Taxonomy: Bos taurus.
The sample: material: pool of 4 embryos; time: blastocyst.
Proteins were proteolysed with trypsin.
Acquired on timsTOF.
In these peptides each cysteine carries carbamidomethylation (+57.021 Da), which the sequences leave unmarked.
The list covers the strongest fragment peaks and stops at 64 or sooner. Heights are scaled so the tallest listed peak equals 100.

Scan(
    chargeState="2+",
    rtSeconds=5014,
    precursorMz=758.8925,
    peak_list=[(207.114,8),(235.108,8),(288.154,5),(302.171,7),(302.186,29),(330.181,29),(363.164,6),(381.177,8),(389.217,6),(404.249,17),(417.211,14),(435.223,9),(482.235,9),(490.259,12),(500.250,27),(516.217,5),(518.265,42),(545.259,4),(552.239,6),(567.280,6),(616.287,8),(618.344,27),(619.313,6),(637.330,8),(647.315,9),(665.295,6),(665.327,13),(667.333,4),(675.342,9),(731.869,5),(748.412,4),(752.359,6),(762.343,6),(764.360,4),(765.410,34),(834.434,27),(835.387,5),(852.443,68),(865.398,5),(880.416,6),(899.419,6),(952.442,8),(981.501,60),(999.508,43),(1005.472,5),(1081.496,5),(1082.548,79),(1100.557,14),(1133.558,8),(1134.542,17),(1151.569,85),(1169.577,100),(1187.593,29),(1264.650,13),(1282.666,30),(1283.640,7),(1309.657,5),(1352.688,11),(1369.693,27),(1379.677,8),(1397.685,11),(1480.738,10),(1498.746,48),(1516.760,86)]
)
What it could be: {"FVSTVMSQFQKSK": "fairly confident, 90%", "FVTSVMSQFQKSK": "doubtful, 5%"}
Theoretical neutral mass: 1515.7755 Da
Precursor error: -3.4 ppm
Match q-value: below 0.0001
From protein: Integrin subunit alpha M (ITGAM, A0AAA9TSI5)
Position in protein: 172-184
Species: Bos taurus
Residues whose order the peaks leave open: V2-T4, V5-M6, F9-K11, S12-K13
What each peak is, assuming the first: 288.15 (int VST), 363.16 (int SQF), 417.21 (b4-H2O), 435.22 (b4), 637.33 (a6), 647.32 (b6-H2O), 665.33 (b6), 748.41 (y6-NH3), 752.36 (b7), 765.41 (y6), 834.43 (y7-H2O), 852.44 (y7), 880.42 (b8), 1082.55 (y9), 1283.64 (b11), 1352.69 (b12-H2O), 1369.69 (y12), 1516.76 (p)